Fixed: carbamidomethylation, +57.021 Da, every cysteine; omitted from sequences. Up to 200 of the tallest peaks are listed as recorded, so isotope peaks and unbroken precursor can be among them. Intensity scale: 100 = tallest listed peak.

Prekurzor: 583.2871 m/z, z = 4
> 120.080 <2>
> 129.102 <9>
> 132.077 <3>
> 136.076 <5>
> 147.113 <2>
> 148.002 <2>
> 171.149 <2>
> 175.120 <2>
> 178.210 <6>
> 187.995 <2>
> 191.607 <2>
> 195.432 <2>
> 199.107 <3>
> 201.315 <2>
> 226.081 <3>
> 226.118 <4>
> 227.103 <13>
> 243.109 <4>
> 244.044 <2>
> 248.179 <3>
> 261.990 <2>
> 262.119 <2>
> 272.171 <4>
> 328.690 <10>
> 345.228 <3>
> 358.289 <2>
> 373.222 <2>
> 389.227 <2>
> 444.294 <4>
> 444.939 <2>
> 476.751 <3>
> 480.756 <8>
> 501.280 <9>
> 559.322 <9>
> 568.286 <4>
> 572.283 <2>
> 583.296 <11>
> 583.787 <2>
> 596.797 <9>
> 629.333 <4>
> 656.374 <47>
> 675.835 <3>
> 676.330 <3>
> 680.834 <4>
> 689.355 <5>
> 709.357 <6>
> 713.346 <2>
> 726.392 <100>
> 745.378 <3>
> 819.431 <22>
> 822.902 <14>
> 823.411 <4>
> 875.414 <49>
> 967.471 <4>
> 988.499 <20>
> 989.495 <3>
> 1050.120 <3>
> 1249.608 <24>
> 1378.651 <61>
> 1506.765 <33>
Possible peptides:
#1 RPPGGGHTDIFGGEPEPQQTPR (99%)
Modifications: none
Monoisotopic mass: 2329.1200 Da
Error: -0.3 ppm
Bonds covered: 12 of 21
Order not shown by the fragments: R1-D9, P15-E16
Peak assignments: y_1 (175.120), y_2 (272.171), y_3 (373.222), y_4 (501.280), y_5 (629.333), y_6 (726.392), y_8^2 (476.751), b_9 (875.414), b_10 (988.499), b_11^2 (568.286), b_12^2 (596.797), b_13 (1249.608), b_14 (1378.651), y_6-17 (709.357), internal TP (199.107), internal PQ (226.118), internal EP (227.103), internal FGG (262.119), F immonium (120.080), b_10 M+1 (989.495)

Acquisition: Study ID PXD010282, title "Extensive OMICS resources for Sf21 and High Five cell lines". Species listed for the study: Spodoptera frugiperda and Trichoplusia ni. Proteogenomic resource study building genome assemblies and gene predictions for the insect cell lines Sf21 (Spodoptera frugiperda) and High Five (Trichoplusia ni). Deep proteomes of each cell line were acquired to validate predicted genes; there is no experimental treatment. The sample: strain: High Five; material: cells; extract: tryptic peptides, high pH reversed-phase prefractionated; method: MaxQuant Andromeda peak list, HCD FTMS. Digestion: trypsin. These are deconvoluted peaks, so an ion of higher charge, the precursor included, can appear at its 1+ m/z.